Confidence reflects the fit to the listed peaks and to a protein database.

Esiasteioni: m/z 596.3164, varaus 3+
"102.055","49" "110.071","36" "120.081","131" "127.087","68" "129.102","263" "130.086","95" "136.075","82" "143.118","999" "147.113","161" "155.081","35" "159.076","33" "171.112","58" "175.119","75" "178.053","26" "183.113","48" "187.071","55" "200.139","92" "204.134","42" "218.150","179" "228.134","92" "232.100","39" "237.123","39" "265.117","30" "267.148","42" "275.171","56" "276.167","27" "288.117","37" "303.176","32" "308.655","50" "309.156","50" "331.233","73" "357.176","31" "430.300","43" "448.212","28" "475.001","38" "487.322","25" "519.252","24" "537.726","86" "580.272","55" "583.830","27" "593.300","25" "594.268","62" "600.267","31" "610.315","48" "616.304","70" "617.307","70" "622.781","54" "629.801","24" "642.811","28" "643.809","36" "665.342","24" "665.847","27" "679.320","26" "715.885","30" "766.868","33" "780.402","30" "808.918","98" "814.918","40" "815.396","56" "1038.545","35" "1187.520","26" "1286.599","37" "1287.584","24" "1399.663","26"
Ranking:
  (cam)-LGETYKDHENIVIAK (fairly confident, 85%)
  other (doubtful, 15%)
Chemical formula: C79H127N21O26
Calculated monoisotopic mass: 1785.9261 Da
Matched intensity: 62%
Bond coverage: 10 of 14
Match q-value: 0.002
Taxon: Homo sapiens
Precursor neutral mass: 1785.927 Da
Peak assignments:
147.11  y1
218.15  y2
331.23  y3
430.30  y4
1038.55  y9
583.83  y10(2+)
715.89  y12(2+)
780.40  y13(2+)
808.92  y14(2+)
171.11  b1
228.13  b2
357.18  b3
622.78  b10(2+)
679.32  b11(2+)
129.10  y1-H2O
130.09  y1-NH3
143.12  a1
200.14  a2
159.08  int. GE-CO
187.07  int. GE
237.12  int. TY-CO
265.12  int. TY
288.12  int. GET
102.06  imm(E)
110.07  imm(H)
136.08  imm(Y)

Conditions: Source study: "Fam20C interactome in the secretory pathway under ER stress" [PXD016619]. Organism(s): Homo sapiens. Sample conditions: strain: HepG2; material: cells; genotype: FLAG-tagged Fam20C overexpression; extract: anti-FLAG immunoprecipitation, in-gel digest. Peptides were generated by digestion with trypsin. Measured on Q Exactive (HCD).